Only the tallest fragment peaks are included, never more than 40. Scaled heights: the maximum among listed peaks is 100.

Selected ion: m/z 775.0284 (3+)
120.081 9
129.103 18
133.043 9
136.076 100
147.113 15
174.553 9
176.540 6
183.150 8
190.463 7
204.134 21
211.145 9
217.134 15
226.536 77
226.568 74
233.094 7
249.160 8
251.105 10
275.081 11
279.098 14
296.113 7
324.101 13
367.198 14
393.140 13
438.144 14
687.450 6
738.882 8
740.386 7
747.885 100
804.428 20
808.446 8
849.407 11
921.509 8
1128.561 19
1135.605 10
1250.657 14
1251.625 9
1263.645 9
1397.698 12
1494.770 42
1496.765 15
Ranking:
* YDNC(+57.02)YIPFDDVIREGVYGK (0.99)
Mods: carbamidomethylation on C4
Chemical formula: C105H151N25O33S
Matched intensity: 64%
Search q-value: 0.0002
Source protein: Alpha-galactosidase (FOMPIDRAFT_88957, S8EGN5)
Protein positions: 127-145
Precursor neutral mass: 2322.063 Da
What each peak is:
m/z 147.113: y1
m/z 204.134: y2
m/z 367.198: y3
m/z 808.446: y7
m/z 921.509: y8
m/z 1135.605: y10
m/z 1250.657: y11
m/z 1397.698: y12
m/z 1494.770: y13
m/z 747.885: y13^2
m/z 804.428: y14^2
m/z 279.098: b2
m/z 393.140: b3
m/z 129.103: y1-H2O
m/z 738.882: y13-H2O^2
m/z 251.105: a2
m/z 183.150: internal IP-CO
m/z 211.145: internal IP
m/z 275.081: internal NC(+57.02)
m/z 324.101: internal C(+57.02)Y
m/z 438.144: internal NC(+57.02)Y
m/z 120.081: F immonium
m/z 133.043: C(cam) immonium
m/z 136.076: Y immonium

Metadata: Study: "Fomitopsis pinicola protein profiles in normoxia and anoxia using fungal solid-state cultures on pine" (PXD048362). The sample was prepared from Fomitopsis pinicola. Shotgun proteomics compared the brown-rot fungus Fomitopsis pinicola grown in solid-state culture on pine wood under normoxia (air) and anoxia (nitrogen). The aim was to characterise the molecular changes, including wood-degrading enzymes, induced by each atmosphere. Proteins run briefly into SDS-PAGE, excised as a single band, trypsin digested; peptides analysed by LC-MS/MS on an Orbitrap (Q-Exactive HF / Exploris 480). The sample was digested using trypsin. Acquired on Orbitrap Exploris 480.